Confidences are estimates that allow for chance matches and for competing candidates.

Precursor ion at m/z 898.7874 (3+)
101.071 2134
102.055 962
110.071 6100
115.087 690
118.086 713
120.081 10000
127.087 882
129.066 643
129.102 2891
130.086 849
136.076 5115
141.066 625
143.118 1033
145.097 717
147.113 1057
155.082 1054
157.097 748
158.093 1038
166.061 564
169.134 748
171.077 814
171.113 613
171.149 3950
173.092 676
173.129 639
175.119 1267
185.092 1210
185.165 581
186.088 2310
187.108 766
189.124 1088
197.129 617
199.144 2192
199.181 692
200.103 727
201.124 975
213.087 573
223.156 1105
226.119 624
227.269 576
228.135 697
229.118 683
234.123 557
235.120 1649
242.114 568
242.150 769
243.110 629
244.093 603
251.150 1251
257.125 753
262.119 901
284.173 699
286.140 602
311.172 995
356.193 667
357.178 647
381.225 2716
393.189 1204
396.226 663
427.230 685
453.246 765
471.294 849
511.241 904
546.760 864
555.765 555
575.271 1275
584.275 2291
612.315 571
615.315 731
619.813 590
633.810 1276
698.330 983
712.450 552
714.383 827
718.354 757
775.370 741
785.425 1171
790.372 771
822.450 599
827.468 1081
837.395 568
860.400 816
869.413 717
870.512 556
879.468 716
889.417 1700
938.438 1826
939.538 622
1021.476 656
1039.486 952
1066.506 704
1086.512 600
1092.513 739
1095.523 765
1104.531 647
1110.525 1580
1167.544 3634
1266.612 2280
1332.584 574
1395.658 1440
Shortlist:
1) TPGHPEVGYTAGVETTTGPLGQGIANAV (highly likely)
PTMs: none; Chemical formula: C117H184N32O41; Error: +4.0 ppm; Share of listed intensity explained: 42%; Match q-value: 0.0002; Peptide ends: one end was not made by the enzyme; Stretches of unproven order: T1-H4, P5-V7, T15-G23, I24-N26
Peak assignments: y1 at 118.09; y2 at 189.12; b4 at 393.19; b7 at 718.35; b8 at 775.37; b9 at 938.44; b10 at 1039.49; b11 at 1110.53; b11 2+ at 555.77; b12 at 1167.54; b12 2+ at 584.28; b13 at 1266.61; b13 2+ at 633.81; b14 at 1395.66; b14 2+ at 698.33; b23 2+ at 1104.53; y3-NH3 at 286.14; y4-H2O at 356.19; y4-NH3 at 357.18; b10-H2O at 1021.48; b10-H2O 2+ at 511.24; b11-H2O at 1092.51; b11-H2O 2+ at 546.76; b12-H2O 2+ at 575.27; b16-H2O 2+ at 790.37; b18-H2O 2+ at 869.41; b23-H2O 2+ at 1095.52; a2 at 171.11; a3 at 228.14; internal GIA at 242.15; internal GQG at 243.11; internal ANA at 257.13; internal PLGQ at 396.23; internal PLGQG at 453.25; imm(Q) at 101.07; imm(E) at 102.06; imm(H) at 110.07; imm(Y) at 136.08

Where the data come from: Proteins were cut into peptides with trypsin. Peptides were fragmented with HCD.